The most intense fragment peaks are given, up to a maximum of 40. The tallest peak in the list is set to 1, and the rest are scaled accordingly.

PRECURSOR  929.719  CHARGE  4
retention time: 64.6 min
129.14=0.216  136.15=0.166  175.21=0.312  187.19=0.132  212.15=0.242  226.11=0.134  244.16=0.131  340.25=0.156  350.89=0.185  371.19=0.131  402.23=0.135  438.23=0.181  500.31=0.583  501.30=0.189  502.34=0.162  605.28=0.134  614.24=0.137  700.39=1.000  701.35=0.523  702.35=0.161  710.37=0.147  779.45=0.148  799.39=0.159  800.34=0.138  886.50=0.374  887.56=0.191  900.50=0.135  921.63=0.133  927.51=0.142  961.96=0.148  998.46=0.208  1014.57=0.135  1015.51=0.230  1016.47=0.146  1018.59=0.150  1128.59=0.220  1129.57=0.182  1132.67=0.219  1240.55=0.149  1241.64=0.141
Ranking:
- GVSFEIEHVEKDNPPQ[Deamidated]DLIDLNPNQSVPTLVDR (confidence 0.35)
- GVSFEIEHVEKDN[Deamidated]PPQDLIDLNPNQSVPTLVDR (confidence 0.30)
- GVSFEIEHVEKDNPPQDLIDLNPN[Deamidated]QSVPTLVDR (confidence 0.05)
- GVSFEIEHVEKDNPPQDLIDLNPNQSVPTLVDR selected as M+1 (confidence 0.05)
- none of these (confidence 0.25)
Observed mass: 3714.847 Da
Labelled peaks, assuming the first: 129.14 -> a2 | 175.21 -> y1 | 226.11 -> b3-H2O | 244.16 -> b3 | 350.89 -> y6^2 | 371.19 -> y3-H2O | 502.34 -> y4 | 605.28 -> a6 | 700.39 -> y6 | 701.35 -> y6 M+1 | 799.39 -> y7 | 886.50 -> y8 | 887.56 -> y8 M+1 | 961.96 -> b17^2 | 998.46 -> b9 | 1014.57 -> y9 | 1018.59 -> b18^2 | 1128.59 -> y10 | 1129.57 -> y10 M+1 | 1132.67 -> b20^2

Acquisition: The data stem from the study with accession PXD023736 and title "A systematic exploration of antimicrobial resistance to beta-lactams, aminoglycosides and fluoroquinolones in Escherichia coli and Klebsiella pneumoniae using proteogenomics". Sample source (organism): Escherichia coli. Recorded for this sample: material: cell pellet; medium: Mueller-Hinton II broth; time: overnight culture. The protease here was trypsin. Setup: Orbitrap Fusion Lumos, HCD. MS2 resolution: low (0.5 m/z tolerance).